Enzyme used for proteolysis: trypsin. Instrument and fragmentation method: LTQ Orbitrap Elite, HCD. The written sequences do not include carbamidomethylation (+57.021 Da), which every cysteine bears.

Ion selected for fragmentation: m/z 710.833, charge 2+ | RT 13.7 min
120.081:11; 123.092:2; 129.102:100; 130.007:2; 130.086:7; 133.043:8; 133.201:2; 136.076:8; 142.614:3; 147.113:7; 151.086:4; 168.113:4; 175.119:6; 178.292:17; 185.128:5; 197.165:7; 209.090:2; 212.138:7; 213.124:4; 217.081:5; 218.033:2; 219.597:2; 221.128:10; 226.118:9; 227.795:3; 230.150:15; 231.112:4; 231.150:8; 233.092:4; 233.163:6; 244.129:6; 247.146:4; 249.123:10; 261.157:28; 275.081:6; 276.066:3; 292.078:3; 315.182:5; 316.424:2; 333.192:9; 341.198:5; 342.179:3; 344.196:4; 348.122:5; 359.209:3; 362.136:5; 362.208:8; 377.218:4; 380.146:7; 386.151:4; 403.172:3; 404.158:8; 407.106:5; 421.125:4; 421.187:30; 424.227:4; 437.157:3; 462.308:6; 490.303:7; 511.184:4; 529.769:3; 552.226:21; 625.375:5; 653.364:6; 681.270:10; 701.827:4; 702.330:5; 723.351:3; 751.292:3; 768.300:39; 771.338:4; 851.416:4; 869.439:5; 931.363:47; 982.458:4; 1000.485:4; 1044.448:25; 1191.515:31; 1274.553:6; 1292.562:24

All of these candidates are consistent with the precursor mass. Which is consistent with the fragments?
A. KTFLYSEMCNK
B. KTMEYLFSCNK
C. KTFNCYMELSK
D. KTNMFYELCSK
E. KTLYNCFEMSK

A

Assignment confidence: 99%
Interpreted peaks: 147.113 y1 +K, 261.157 y2 +N, 421.187 y3 +C, 552.226 y4 +M, 681.270 y5 +E, 768.300 y6 +S, 931.363 y7 +Y, 1044.448 y8 +L, 1191.515 y9 +F, 1292.562 y10 +T, 230.150 b2 +KT, 377.218 b3 +F, 490.303 b4 +L, 653.364 b5 +Y, 869.439 b7 +SE, 1000.485 b8 +M, 1274.553 b10 +CN, 129.102 y1-H2O, 130.086 y1-NH3, 244.129 y2-NH3, 403.172 y3-H2O, 404.158 y3-NH3, 212.138 b2-H2O, 213.124 b2-NH3, 359.209 b3-H2O, 462.308 a4, 701.827 precursor-H2O(2+), 217.081 SE internal, 221.128 TF-CO internal, 231.112 TF-H2O internal, 249.123 TF internal, 275.081 CN internal, 292.078 MC internal, 344.196 TFL-H2O internal, 348.122 SEM internal, 362.136 YSE-H2O internal, 362.208 TFL internal, 380.146 YSE internal, 511.184 YSEM internal, 120.081 immonium F, 133.043 immonium C(cam), 136.076 immonium Y, 702.330 precursor-H2O(2+) M+1